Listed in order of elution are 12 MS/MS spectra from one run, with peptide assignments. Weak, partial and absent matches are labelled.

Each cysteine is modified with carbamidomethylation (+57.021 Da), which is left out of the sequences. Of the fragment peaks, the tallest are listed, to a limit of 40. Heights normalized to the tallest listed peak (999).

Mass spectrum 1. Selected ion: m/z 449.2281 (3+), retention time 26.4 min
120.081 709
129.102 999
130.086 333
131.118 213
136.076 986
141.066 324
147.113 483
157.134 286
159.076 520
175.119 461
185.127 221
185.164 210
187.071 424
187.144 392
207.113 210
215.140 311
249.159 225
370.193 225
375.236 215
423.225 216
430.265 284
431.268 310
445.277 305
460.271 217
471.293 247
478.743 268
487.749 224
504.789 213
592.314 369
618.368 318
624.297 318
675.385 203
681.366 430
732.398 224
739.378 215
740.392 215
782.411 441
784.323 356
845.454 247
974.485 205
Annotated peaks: y1 175.12, y7 845.45, y7²⁺ 423.23, y8 974.49, y8²⁺ 487.75, b2 187.07, y8-H2O²⁺ 478.74, a2 159.08
Putative peptide: ADALEADNEKLR as its M+1 isotope - tentative
Observed mass: 1344.662 Da (M+1 peak)

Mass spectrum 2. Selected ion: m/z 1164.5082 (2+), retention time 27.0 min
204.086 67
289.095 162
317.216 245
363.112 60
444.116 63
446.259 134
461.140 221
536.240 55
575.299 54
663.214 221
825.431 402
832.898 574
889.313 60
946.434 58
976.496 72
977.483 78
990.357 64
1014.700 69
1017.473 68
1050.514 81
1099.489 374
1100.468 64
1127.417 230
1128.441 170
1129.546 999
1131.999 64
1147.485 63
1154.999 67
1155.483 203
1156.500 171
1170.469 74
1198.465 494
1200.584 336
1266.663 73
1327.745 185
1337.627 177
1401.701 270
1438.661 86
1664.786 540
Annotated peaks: y3 317.22, y4 446.26, y5 575.30, y11 1129.55, y12 1200.58, y13 1337.63, y14 1438.66, y16 1664.79, y16²⁺ 832.90, b3 363.11, b6 663.21, b8 889.31, b9 990.36, b10 1127.42, b11 1198.47, precursor-H2O²⁺ 1155.00, precursor-NH3²⁺ 1155.48, internal CQ 289.10, internal CQGD 461.14, internal PETHA 536.24
Putative peptide: AMCQGDPETHAPSGNAQEEGIK as its M+1 isotope - fairly confident
PTMs: only the fixed ones | Chemical formula: C93H147N29O37S2 | Calculated mass: 2325.9954 Da | Observed mass: 2327.002 Da (M+1 peak) | Residues whose order the peaks leave open: A1-C3, Q4-D6, P7-E8, P12-Q17, G20-K22

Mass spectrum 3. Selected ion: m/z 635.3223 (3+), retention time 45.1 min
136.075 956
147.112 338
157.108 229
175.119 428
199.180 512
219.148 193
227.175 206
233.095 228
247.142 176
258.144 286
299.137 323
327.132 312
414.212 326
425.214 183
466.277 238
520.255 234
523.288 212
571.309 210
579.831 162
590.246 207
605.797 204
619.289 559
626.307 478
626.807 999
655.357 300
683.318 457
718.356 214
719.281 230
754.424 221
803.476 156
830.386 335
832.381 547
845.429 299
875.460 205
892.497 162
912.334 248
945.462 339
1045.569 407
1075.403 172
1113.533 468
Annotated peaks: y1 147.11, y5 619.29, y6 718.36, b3 414.21, b5 655.36, b6 754.42, y2-H2O 258.14, imm. Y 136.08
Putative peptide: LYHIQVSNDNVDEVEK as its M+2 isotope - leaning
Observed mass: 1902.945 Da (M+2 peak)

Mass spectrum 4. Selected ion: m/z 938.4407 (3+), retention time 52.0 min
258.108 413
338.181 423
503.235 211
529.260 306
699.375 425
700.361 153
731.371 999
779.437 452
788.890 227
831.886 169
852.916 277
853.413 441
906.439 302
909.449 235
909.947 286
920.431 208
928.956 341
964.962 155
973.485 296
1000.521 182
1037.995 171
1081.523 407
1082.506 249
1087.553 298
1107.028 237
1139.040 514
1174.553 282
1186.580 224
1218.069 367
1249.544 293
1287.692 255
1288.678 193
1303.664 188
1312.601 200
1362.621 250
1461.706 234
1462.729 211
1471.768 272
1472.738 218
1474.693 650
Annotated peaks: y12²⁺ 731.37, y13²⁺ 788.89, y14²⁺ 852.92, y15²⁺ 909.45, y16²⁺ 973.49, y18²⁺ 1081.52, y19²⁺ 1139.04, y20²⁺ 1174.55, y21²⁺ 1218.07, y12-CH4SO²⁺ 699.38, y16-NH3²⁺ 964.96, b3-H2O 258.11, y14²⁺ 13C 853.41, y15²⁺ 13C 909.95
Putative peptide: TSSTSADSEQIQDPEVLSM(ox)SEELRR as its M+2 isotope - fairly confident
PTMs: oxidation on M19 | Chemical formula: C112H187N33O49S | Calculated mass: 2810.2876 Da | Observed mass: 2812.300 Da (M+2 peak) | Residues whose order the peaks leave open: T1-T4, S8-E9, P14-R25

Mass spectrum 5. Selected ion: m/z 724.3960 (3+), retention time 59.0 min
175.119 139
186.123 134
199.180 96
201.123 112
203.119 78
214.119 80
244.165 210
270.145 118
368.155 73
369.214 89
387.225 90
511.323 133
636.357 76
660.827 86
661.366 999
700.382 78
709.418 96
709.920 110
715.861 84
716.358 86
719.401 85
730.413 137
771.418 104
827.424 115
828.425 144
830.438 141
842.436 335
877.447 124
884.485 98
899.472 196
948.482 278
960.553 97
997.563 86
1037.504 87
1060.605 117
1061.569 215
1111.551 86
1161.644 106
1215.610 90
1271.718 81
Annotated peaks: y2 244.17, y5 511.32, y9 960.55, y12 1271.72, y12²⁺ 636.36, b6 700.38, b7 771.42, b8 899.47, b10 1111.55, b15²⁺ 830.44
Putative peptide: ERIGPFAQPDVIQHAPGLPK as its M+1 isotope - fairly confident
PTMs: none | Chemical formula: C99H156N28O27 | Calculated mass: 2169.1695 Da | Observed mass: 2170.166 Da (M+1 peak) | Residues whose order the peaks leave open: E1-F6, P9-D10, I12-A15, P16-L18, P19-K20

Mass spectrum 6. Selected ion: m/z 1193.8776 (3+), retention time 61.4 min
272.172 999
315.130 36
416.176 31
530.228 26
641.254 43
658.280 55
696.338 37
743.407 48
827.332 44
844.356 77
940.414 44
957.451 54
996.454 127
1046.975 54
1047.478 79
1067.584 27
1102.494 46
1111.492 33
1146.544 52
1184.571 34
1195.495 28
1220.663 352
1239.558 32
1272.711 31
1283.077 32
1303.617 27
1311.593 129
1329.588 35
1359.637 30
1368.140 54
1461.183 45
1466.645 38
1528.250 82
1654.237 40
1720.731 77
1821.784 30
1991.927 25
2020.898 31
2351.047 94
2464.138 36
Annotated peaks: y2 272.17, y6 696.34, y12 1329.59, y13 1466.65, y18 1991.93, y18²⁺ 996.45, y19²⁺ 1046.98, y21²⁺ 1146.54, y22²⁺ 1239.56, y23²⁺ 1283.08, y24²⁺ 1311.59, y25²⁺ 1368.14, y26²⁺ 1461.18, b3 315.13, b4 416.18, b5 530.23, b6 658.28, b7 844.36, b8 957.45, b30²⁺ 1654.24, y20-NH3²⁺ 1102.49, y25-NH3²⁺ 1359.64, b6-NH3 641.25, b7-NH3 827.33, b8-NH3 940.41, y19²⁺ 13C 1047.48
Putative peptide: DAQTNQWIGSWAQTPNTNVHSECSAVTHADPR as its M+1 isotope - fairly confident
PTMs: only the fixed ones | Chemical formula: C150H224N48O53S | Calculated mass: 3577.6029 Da | Observed mass: 3578.611 Da (M+1 peak) | Residues whose order the peaks leave open: D1-Q3, A12-Q13, P15-V19, S21-V26, T27-D30, P31-R32

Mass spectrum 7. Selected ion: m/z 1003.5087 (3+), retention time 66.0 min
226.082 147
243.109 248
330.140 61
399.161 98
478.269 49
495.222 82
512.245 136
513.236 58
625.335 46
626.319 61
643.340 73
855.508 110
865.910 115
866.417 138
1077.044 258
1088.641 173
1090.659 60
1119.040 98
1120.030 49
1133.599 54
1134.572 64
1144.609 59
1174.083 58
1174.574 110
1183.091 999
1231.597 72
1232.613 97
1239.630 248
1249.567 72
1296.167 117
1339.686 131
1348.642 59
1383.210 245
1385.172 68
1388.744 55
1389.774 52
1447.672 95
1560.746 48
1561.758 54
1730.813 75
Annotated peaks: y7 855.51, y9 1133.60, y12 1388.74, y18²⁺ 1077.04, y19²⁺ 1134.57, y20²⁺ 1183.09, y21²⁺ 1239.63, y22²⁺ 1296.17, y23²⁺ 1339.69, y24²⁺ 1383.21, b2 243.11, b3 330.14, b6 643.34, b12 1348.64, y20-H2O²⁺ 1174.08, b2-NH3 226.08, b4-H2O 399.16, b5-H2O 512.25, b5-NH3 513.24, b6-H2O 625.34, b6-NH3 626.32, b21-H2O²⁺ 1174.57
Putative peptide: NQSSLLPDGCYIRDGVVYDVNERPLK as its M+1 isotope - fairly confident
PTMs: only the fixed ones | Chemical formula: C130H207N37O43S | Calculated mass: 3006.4869 Da | Observed mass: 3007.504 Da (M+1 peak) | Residues whose order the peaks leave open: N1-Q2, G9-I12, R13-D14, G15-V17, Y18-D19, V20-K26

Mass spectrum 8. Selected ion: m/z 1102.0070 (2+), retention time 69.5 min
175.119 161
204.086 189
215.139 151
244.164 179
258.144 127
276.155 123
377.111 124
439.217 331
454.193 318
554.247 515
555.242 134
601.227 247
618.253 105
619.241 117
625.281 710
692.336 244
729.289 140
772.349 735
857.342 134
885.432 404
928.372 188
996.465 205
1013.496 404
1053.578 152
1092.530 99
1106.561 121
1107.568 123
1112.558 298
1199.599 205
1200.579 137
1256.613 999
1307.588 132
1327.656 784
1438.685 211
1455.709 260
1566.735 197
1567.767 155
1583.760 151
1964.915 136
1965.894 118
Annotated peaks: y2 276.16, y3 439.22, y4 554.25, y5 625.28, y6 772.35, y7 885.43, y8 1013.50, y9 1112.56, y10 1199.60, y11 1256.61, y12 1327.66, y13 1455.71, y14 1583.76, b5 619.24, y2-H2O 258.14, y8-NH3 996.47, y13-NH3 1438.69, y14-NH3 1566.74, b4-H2O 454.19, b5-CH4SO 555.24, b5-H2O 601.23, b6-H2O 729.29, b7-H2O 857.34, b8-H2O 928.37, a2 215.14, internal NDM(ox) 377.11
Putative peptide: ELNDM(ox)QQAGSVQLFADYEK as its M+1 isotope - confident
PTMs: oxidation on M5 | Chemical formula: C94H144N24O35S | Calculated mass: 2200.9947 Da | Observed mass: 2201.999 Da (M+1 peak) | Residues whose order the peaks leave open: E1-M5, E18-K19

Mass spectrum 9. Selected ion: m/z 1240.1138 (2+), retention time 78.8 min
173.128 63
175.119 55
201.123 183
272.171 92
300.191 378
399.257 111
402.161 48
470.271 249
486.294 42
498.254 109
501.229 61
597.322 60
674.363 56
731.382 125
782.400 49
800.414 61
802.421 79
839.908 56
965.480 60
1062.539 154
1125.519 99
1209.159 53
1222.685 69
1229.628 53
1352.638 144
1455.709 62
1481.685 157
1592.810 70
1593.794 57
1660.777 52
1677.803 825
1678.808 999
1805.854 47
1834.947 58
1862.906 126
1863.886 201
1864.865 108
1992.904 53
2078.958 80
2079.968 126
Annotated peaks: y1 175.12, y2 272.17, y4 470.27, y6 674.36, y7 731.38, y8 802.42, y9 965.48, y10 1125.52, y12 1352.64, y13 1481.69, y15 1677.80, y16 1805.85, y19 2078.96, b2 201.12, b3 300.19, b4 399.26, b5 486.29, b8 800.41, y15-NH3 1660.78, b6-H2O 597.32, b8-H2O 782.40, a2 173.13, internal SEGQ 402.16, y15 13C 1678.81, y19 13C 2079.97
Putative peptide: SLVVSEGQPVELNCYAGGFPTPR as its M+2 isotope - confident
PTMs: only the fixed ones | Chemical formula: C109H169N29O35S | Calculated mass: 2476.2057 Da | Observed mass: 2478.213 Da (M+2 peak) | Residues whose order the peaks leave open: S1-L2, E6-G7, P9-V10, L12-N13, G18-F19, P20-T21

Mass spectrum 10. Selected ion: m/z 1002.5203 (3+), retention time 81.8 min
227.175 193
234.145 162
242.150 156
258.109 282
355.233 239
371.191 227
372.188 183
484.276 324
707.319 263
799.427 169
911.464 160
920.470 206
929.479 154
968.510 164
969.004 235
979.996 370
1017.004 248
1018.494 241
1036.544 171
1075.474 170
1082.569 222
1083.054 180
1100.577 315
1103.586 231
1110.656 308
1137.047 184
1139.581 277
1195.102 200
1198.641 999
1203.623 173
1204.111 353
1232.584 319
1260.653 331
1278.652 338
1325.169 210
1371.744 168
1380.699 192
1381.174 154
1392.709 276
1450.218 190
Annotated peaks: y2 234.15, y10 1103.59, y17²⁺ 968.51, y20²⁺ 1139.58, y21²⁺ 1204.11, y22²⁺ 1260.65, y23²⁺ 1325.17, b2 227.18, b3 355.23, b4 484.28, y21-H2O²⁺ 1195.10, y24-NH3²⁺ 1380.70, internal IQE 371.19, internal NEK 372.19, y17²⁺ 13C 969.00
Putative peptide: IIQELQ(deam)DNINALYNEKAELESQVISK as its M+2 isotope - doubtful / IIQELQDN(deam)INALYNEKAELESQVISK as its M+2 isotope - doubtful / IIQELQDNIN(deam)ALYNEKAELESQVISK as its M+2 isotope - doubtful / IIQELQDNINALYN(deam)EKAELESQVISK as its M+2 isotope - doubtful
Observed mass: 3004.539 Da (M+2 peak)

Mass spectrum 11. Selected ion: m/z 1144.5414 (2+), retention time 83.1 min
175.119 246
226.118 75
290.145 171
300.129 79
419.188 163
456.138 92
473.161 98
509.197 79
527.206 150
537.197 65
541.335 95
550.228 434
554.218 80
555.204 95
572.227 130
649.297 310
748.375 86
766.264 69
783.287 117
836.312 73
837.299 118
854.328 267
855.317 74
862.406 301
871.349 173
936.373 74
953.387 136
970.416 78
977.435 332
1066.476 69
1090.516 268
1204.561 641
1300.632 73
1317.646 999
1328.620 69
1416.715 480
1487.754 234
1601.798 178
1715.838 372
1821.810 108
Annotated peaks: y1 175.12, y2 290.15, y3 419.19, y4 550.23, y5 649.30, y7 862.41, y8 977.44, y9 1090.52, y10 1204.56, y11 1317.65, y12 1416.72, y13 1487.75, y14 1601.80, y15 1715.84, b5 473.16, b6 572.23, b9 871.35, b10 970.42, b5-NH3 456.14, b6-H2O 554.22, b6-NH3 555.20, b8-NH3 783.29, b9-NH3 854.33, b10-NH3 953.39, b11-NH3 1066.48, internal NNA 300.13
Putative peptide: DGENGVNNAVLNLDNVVMEDR as its M+1 isotope - confident
PTMs: none | Chemical formula: C92H151N29O37S | Calculated mass: 2286.0546 Da | Observed mass: 2287.068 Da (M+1 peak) | Residues whose order the peaks leave open: D1-G5, N15-V16

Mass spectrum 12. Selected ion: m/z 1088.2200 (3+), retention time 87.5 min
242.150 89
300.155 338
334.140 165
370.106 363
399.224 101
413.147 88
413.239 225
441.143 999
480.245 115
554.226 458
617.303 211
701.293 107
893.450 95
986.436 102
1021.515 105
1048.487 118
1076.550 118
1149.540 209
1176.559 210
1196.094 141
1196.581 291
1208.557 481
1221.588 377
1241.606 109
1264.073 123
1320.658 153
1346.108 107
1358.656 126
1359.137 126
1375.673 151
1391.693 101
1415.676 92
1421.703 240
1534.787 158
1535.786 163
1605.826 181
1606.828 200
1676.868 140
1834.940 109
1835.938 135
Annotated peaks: y4 480.25, y5 617.30, y7 893.45, y8 1021.52, y10 1221.59, y11 1320.66, y12 1421.70, y13 1534.79, y14 1605.83, y15 1676.87, y17 1834.94, y23²⁺ 1196.58, y27²⁺ 1375.67, b3 300.16, b4 413.24, b28²⁺ 1391.69, internal LGA 242.15, internal AFD 334.14, y13 13C 1535.79, y14 13C 1606.83, y17 13C 1835.94
Putative peptide: GLEIVASSLGAEN(deam)GQSAAALTVAEQYIHAFDK as its M+1 isotope - leaning / GLEIVASSLGAENGQSAAALTVAEQYIHAFDK as its M+2 isotope - doubtful
Deamidation and a 13C precursor both add about 1 Da.
Observed mass: 3261.638 Da (M+1 peak)

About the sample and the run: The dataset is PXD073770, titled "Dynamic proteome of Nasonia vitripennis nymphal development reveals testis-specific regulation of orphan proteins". Origin (species): Nasonia vitripennis. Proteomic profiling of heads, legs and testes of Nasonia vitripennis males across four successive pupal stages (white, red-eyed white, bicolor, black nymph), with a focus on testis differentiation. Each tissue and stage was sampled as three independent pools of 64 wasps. Digestion: trypsin. Instrument = Q Exactive HF.